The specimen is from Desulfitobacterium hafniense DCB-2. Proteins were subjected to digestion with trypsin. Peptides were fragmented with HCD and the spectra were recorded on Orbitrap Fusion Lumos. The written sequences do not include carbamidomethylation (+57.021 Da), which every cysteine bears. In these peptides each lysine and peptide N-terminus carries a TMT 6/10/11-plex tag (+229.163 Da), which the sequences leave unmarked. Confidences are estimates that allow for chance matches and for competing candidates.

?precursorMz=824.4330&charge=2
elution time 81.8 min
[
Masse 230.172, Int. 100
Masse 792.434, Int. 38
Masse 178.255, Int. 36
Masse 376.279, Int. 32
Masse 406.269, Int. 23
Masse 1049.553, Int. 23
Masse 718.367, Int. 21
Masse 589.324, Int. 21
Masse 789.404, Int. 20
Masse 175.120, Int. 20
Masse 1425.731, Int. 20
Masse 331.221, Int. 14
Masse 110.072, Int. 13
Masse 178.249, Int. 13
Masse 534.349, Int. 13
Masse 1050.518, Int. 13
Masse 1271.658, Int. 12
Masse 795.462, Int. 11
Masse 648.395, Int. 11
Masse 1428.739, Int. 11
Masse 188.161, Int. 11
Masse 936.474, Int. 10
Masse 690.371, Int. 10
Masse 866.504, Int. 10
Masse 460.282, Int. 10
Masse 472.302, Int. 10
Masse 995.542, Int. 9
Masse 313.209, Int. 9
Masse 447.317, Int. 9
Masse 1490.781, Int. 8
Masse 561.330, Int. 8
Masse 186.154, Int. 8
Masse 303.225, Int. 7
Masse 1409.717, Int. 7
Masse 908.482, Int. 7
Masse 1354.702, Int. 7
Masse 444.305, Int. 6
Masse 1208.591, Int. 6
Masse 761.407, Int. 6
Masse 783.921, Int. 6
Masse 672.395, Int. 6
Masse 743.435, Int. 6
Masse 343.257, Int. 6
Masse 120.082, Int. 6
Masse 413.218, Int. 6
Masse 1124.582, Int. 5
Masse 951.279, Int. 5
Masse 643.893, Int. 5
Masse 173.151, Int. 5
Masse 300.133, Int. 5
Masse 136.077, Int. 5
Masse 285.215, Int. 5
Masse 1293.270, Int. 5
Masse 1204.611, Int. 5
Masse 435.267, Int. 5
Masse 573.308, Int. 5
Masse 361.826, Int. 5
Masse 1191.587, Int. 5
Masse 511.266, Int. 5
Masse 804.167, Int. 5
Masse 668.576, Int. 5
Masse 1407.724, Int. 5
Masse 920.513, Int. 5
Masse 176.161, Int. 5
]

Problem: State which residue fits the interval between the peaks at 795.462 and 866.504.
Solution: Peak-to-peak difference 71.042; matches alanine (A), residue mass 71.037.

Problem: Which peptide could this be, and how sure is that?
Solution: M[Oxidation]FEEAFNSAK
Estimated probability: 99%
Close rivals: nothing close

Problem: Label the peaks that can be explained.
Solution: 230.172: tag ion; 792.434: parent-CH4SO 2+; 376.279: y1; 718.367: b4-CH4SO; 589.324: b3-CH4SO; 789.404: b5-CH4SO; 534.349: y3; 1050.518: b7-CH4SO; 1271.658: y9; 795.462: y5; 648.395: y4; 936.474: b6-CH4SO; 866.504: y6; 460.282: b2-CH4SO; 995.542: y7; 447.317: y2; 1208.591: b9-CH4SO; 120.082: Imm-F; 1124.582: y8

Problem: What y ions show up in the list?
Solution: y1, y2, y3, y4, y5, y6, y7, y8 and y9.

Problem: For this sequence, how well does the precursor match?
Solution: The theoretical m/z is 824.4263, which gives an error of +8.2 ppm.

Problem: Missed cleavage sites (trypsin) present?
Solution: The peptide contains none.